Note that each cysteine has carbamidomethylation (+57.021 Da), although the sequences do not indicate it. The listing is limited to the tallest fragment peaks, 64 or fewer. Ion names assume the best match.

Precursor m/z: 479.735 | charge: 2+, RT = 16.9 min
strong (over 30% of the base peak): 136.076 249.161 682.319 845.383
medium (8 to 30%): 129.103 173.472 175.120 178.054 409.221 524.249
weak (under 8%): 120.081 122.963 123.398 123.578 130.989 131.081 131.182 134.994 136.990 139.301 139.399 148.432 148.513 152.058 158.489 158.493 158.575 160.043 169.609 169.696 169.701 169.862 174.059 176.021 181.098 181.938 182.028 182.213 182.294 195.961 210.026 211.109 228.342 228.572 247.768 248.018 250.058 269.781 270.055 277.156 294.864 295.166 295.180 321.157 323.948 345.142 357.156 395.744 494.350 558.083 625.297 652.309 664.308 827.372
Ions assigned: y(1) +R at 175.120; y(3) +AY at 409.221; y(4) +D at 524.249; y(5) +T at 625.297; y(6) +G at 682.319; y(7) +Y at 845.383; b(2) +IY at 277.156; y(2)-NH3 at 321.157; y(6)-H2O at 664.308; y(7)-H2O at 827.372; a(2) at 249.161; internal GTDA at 345.142; Y immonium at 136.076
Suggested sequence: IYGTDAYR
ID confidence: 0.99
Mods: none; Molecular formula: C43H63N11O14; Bonds covered: 6 of 7; Source protein: Methionine--tRNA ligase (metG, Q1PYG9); Position in protein: 313-320; Specificity: one end was not made by the enzyme; Residues the ladder does not order: A6-Y7

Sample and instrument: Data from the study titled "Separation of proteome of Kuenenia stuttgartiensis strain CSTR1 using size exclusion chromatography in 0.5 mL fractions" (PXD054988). Sample source (organism): Candidatus Kuenenia stuttgartensis. Recorded for this sample: run type: fraction series; strain: CSTR1; material: cell extract; extract: size exclusion fraction F18 (0.5 mL); fraction: F18. Peptides were produced with trypsin as the protease. The peptide ions were fragmented by HCD; the mass spectrometer was Orbitrap Fusion.